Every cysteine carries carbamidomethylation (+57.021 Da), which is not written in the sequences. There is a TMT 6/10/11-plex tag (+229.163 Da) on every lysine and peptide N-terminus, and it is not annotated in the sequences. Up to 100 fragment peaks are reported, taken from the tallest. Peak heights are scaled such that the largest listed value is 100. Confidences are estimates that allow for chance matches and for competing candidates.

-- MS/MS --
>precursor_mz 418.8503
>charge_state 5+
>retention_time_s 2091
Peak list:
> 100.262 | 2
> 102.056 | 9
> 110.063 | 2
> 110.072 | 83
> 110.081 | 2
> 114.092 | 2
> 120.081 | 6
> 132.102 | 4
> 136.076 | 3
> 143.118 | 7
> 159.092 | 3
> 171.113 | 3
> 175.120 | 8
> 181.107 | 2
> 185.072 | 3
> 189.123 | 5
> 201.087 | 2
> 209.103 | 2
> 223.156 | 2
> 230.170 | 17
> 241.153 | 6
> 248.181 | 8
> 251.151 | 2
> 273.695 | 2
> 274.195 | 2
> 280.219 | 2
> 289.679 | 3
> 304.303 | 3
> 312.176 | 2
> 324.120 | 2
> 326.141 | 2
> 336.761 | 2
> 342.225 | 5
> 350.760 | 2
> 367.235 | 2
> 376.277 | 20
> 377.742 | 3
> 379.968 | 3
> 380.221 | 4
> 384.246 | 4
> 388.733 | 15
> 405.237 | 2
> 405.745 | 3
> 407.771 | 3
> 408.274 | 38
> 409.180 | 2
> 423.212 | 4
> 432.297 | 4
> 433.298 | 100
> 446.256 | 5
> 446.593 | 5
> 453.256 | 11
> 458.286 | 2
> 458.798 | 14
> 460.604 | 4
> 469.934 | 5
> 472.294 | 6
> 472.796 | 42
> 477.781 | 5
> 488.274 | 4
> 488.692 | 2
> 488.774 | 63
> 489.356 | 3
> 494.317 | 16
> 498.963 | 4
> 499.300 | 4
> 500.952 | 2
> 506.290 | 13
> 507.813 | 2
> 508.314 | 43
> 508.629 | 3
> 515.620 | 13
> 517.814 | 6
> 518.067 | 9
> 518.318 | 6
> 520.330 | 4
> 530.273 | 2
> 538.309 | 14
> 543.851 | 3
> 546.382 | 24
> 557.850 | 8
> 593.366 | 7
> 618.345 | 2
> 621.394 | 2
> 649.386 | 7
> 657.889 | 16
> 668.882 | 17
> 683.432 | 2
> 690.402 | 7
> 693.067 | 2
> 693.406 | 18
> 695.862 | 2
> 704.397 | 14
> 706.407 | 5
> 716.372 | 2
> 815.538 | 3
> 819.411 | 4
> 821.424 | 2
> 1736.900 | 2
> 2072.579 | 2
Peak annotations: y1 +K at 376.277, y2 +G at 433.298, y3 +L at 546.382, y3++ at 273.695, y4++ +H at 342.225, y5++ +A at 377.742, y6++ +E[+21.9819] at 453.256, y7++ +A at 488.774, y8++ +V at 538.309, y11++ +DEA at 695.862, b2++ +KL at 350.760, b3 +D at 815.538, b3++ at 408.274, b4++ +E at 472.796, b5++ +A at 508.314, b6++ +V at 557.850, b7++ +A at 593.366, b8++ +E[+21.9819] at 668.882, b9++ +A at 704.397, b10+++ +H at 515.620, internal AV-CO at 143.118, internal AV at 171.113, internal AH-CO at 181.107, internal EA at 201.087, internal AH at 209.103, internal HL-CO at 223.156, internal HL at 251.151, imm(E) at 102.056, imm(H) at 110.072, whole tag at 230.170
Suggested sequence: KLDEAVAEAHLGK and a sodium ion in place of a proton (+21.982 Da), position not fixed by the fragments (prob. 90%)
Precursor neutral mass: 2089.215 Da

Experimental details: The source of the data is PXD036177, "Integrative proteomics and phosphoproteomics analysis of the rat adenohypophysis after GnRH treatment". The sample was obtained from Rattus norvegicus. The sample: material: adenohypophysis; multiplexed conditions: negative control and GnRH (gonadorelin) treated. Proteins were subjected to digestion with trypsin. Acquired on Q Exactive HF with HCD.